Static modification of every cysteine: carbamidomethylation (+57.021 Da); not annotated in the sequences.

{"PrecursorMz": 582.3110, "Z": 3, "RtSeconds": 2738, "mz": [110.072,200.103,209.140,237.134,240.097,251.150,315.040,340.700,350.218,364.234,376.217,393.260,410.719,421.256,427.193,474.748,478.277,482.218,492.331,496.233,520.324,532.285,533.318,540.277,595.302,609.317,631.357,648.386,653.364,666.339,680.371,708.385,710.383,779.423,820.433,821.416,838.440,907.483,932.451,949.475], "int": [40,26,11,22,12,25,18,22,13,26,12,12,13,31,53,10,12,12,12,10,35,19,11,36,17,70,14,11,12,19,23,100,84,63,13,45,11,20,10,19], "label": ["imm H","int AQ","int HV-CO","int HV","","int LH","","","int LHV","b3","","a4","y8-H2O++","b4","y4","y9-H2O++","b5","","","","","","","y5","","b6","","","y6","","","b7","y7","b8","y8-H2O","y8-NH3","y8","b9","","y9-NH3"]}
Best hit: ILHGGMVAQQGLLHVGD
Confidence: 0.99
Modified residues: none
Theoretical neutral mass: 1743.9090 Da
Share of listed intensity explained: 75%
Cleavages seen: 11 of 16
Organism: Homo sapiens
Neutral mass: 1743.911 Da
Order not shown by the fragments: I1-H3, H14-D17

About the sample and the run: The sample originates from Homo sapiens. These are HCD spectra.